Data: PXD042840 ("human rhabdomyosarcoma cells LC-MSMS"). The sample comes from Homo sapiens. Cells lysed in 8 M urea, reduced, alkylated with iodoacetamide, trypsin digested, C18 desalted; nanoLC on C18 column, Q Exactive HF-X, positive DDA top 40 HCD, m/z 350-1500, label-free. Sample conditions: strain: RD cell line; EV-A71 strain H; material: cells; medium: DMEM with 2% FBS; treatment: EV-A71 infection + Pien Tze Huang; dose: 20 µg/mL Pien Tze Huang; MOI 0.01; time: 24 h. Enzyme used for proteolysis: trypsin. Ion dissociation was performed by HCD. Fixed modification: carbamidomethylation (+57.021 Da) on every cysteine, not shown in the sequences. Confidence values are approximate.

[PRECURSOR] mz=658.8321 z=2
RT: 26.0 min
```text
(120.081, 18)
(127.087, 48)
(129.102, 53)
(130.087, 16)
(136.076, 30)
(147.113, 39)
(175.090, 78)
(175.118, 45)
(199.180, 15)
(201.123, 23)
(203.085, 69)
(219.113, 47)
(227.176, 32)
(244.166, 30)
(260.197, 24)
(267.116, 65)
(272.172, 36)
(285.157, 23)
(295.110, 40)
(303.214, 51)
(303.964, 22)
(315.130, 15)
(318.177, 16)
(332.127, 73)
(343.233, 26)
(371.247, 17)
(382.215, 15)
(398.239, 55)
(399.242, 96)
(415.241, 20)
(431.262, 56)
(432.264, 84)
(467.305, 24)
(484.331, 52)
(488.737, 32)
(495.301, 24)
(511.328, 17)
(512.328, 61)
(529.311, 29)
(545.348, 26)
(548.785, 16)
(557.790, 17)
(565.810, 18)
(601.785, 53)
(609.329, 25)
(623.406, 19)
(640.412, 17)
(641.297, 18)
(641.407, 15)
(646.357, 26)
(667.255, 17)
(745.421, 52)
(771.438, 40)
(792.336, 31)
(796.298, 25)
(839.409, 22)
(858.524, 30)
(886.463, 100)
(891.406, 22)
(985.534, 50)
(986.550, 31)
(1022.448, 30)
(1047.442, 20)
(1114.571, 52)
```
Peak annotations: y1 147.113, y2 244.166, y4 529.311, y6 771.438, y7 886.463, y8 985.534, y9 1114.571, y9++ 557.790, b2 203.085, b3 332.127, y1-H2O 129.102, y1-NH3 130.087, y9-H2O++ 548.785, b6-H2O 641.297, a2 175.090
Sequences that fit:
1. AMEVDIEERPK, probability 99%
Mods: none | Molecular formula: C55H93N15O20S | Theoretical neutral mass: 1315.6442 Da | Precursor mass error: +4.1 ppm | Explained intensity: 30%